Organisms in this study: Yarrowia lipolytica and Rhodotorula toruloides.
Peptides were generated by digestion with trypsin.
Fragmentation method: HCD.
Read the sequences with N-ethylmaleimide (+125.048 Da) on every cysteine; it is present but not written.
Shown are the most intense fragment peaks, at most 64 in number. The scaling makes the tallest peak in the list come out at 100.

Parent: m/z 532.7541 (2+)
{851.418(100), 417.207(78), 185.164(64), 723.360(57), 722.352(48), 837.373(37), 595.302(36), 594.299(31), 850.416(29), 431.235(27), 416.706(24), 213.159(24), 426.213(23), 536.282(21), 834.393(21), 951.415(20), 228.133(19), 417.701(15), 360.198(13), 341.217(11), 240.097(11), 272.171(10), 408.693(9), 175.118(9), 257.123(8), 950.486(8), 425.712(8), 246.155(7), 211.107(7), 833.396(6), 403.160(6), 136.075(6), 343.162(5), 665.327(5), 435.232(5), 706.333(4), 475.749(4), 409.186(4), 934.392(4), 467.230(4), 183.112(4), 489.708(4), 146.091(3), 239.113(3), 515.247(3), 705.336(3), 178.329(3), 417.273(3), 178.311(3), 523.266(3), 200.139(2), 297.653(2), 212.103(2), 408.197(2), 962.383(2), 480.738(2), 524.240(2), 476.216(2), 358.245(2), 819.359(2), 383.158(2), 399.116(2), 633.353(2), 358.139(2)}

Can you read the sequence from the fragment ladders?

Converting the precursor at m/z 532.7541 (2+) to neutral mass gives 1063.494 Da.

Starting from water plus a proton (19.018), the y series reads from the C-terminus:
y1 175.118: +156.100 = R
y2 272.171: +97.053 = P
y3 435.232: +163.061 = Y
y4 536.282: +101.050 = T
y5 665.327: +129.045 = E
y6 722.352: +57.025 = G
y7 837.373: +115.021 = D
y8 951.415: +114.042 = N
Interval from the last y ion to the full peptide (MH+): 113.09 = L/I

From a start of one proton (1.007), the b ions read from the N-terminal end:
b2 228.133: +227.126 = tentatively A + R, or L/I + N, or Q + V, order unknown
b3 343.162: +115.029 = D

The matching sequence is LNDGETYPR, which has a calculated mass of 1063.493 Da. The ladders do not distinguish L from I.

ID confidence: very high
Peak assignments: y1 (175.118) | y2 (272.171) | y3 (435.232) | y4 (536.282) | y5 (665.327) | y6 (722.352) | y7 (837.373) | y8 (951.415) | y8++ (476.216) | b2 (228.133) | b3 (343.162) | y7-H2O (819.359) | y8-NH3 (934.392) | b2-NH3 (211.107) | b4-NH3 (383.158) | a2 (200.139) | prec-NH3++ (524.240) | Y immonium (136.075)
Likely also present: LVQQYANAR, 2+, precursor 531.79. Ions: b2 (213.159) | y2 (246.155) | b3 (341.217) | y3 (360.198) | y4 (431.235) | y5 (594.299) | y7 (850.416)